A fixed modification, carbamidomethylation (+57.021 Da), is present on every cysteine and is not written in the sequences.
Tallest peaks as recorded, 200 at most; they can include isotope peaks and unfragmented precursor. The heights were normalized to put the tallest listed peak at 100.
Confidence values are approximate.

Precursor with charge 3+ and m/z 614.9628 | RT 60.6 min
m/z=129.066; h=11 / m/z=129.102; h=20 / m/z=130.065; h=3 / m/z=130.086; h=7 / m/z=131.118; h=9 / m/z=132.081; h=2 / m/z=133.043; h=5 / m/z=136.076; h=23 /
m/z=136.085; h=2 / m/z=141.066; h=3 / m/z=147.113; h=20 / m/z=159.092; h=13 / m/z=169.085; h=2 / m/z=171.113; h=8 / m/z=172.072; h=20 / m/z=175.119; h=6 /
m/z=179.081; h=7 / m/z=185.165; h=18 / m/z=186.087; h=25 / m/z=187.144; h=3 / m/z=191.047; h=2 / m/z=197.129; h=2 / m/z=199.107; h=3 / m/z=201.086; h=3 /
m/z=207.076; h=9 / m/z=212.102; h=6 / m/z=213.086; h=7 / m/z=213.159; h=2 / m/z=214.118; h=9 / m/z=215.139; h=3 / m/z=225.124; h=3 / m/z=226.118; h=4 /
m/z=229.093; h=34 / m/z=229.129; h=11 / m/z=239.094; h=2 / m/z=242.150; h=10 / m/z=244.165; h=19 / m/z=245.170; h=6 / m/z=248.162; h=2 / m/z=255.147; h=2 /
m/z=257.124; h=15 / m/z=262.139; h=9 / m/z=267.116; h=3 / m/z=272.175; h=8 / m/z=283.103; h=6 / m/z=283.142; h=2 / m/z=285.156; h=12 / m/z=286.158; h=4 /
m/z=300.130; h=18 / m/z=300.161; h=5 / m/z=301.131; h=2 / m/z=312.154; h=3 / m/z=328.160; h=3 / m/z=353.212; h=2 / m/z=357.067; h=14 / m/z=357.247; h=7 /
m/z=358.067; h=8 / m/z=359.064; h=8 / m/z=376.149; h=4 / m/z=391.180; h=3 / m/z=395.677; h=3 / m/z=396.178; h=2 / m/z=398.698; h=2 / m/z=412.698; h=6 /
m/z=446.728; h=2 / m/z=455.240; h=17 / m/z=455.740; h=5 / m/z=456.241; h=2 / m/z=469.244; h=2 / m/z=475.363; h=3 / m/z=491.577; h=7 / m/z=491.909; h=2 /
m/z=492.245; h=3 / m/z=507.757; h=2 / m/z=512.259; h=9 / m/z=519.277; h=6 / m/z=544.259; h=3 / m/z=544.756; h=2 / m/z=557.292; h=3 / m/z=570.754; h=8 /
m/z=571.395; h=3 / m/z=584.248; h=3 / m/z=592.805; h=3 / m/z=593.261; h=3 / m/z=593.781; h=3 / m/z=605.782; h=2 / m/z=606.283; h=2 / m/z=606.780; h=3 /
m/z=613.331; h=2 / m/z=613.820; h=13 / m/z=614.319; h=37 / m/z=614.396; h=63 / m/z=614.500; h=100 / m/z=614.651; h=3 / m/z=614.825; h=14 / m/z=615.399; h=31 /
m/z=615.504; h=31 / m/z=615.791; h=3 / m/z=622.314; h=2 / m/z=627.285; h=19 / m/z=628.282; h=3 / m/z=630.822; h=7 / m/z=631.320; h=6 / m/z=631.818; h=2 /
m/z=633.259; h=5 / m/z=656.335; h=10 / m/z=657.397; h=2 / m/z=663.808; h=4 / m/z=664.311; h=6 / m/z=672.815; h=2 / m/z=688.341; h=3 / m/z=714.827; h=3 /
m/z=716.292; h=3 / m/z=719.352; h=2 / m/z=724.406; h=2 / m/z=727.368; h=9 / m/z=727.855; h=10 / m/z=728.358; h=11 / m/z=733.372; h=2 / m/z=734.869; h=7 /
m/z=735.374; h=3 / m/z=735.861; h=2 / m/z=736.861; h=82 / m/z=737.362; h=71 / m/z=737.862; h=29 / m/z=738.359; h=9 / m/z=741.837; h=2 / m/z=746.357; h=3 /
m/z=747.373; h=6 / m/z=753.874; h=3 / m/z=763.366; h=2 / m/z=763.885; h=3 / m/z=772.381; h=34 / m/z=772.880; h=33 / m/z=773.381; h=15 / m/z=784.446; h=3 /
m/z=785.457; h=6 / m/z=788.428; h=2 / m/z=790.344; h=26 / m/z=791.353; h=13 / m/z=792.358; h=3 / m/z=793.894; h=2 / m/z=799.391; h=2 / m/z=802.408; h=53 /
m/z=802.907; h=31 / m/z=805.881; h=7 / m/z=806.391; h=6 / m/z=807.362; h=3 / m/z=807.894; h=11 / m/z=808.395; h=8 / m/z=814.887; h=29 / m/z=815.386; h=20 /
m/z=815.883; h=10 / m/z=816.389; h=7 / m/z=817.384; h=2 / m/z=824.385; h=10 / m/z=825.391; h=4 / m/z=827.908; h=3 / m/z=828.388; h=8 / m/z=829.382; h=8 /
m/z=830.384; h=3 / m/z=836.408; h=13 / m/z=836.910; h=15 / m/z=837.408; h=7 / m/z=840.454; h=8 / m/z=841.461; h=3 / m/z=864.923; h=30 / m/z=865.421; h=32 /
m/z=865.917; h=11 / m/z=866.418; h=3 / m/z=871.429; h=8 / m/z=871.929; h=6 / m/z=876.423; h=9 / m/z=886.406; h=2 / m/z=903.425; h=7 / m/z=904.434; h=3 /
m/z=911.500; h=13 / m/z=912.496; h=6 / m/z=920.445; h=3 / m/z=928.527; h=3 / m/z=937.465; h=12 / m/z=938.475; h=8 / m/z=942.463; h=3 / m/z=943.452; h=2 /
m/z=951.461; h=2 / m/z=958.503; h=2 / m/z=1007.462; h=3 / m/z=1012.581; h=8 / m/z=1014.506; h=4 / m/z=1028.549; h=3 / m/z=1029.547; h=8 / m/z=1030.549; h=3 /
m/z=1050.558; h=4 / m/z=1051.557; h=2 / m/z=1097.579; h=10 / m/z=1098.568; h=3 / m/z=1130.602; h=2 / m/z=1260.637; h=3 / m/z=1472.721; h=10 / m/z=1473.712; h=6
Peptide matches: {"(carb)-AGGAAPDYWALAHKEDK": "99%"}
Modified residues: carbamylation on the N-terminus
Precursor error: -1.7 ppm
Cleavages seen: 16 of 16
Organism: Homo sapiens
Measured neutral mass: 1841.867 Da
Order taken from the database: none
Fragment matches:
y1-H2O 129.102
y1-NH3 130.086
imm(Y) 136.076
y1 147.113
imm(W) 159.092
b2 172.072
internal GGA 186.087
b3 229.093
internal GGAA 257.124
y2 262.139
b4 300.130
b4 isotope 301.131
internal PDY 376.149
y3 391.180
y4 519.277
y10-NH3^2 622.314
y10^2 630.822
y10^2 isotope 631.320
y10^2 2nd isotope 631.818
y5 656.335
y11^2 688.341
y6 727.368
y12-H2O^2 727.855
y12-H2O^2 isotope 728.358
y12^2 736.861
y12^2 isotope 737.362
y12^2 2nd isotope 737.862
y12^2 3rd isotope 738.359
y13^2 772.381
y13^2 isotope 772.880
y13^2 2nd isotope 773.381
y14-NH3^2 799.391
y14^2 807.894
y14^2 isotope 808.395
y15^2 836.408
y15^2 isotope 836.910
y15^2 2nd isotope 837.408
y7 840.454
y7 isotope 841.461
y16^2 864.923
y16^2 isotope 865.421
y16^2 2nd isotope 865.917
y16^2 3rd isotope 866.418
y8 911.500
y8 isotope 912.496
y9 1097.579
y10 1260.637
y12 1472.721
y12 isotope 1473.712

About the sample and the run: Sample from Homo sapiens. Conditions of this sample: strain: U2OS; treatment: untreated; time: 0 h; extract: His10-SUMO-2 conjugate purification (denaturing). The protease here was trypsin. Tandem mass spectra were obtained by HCD.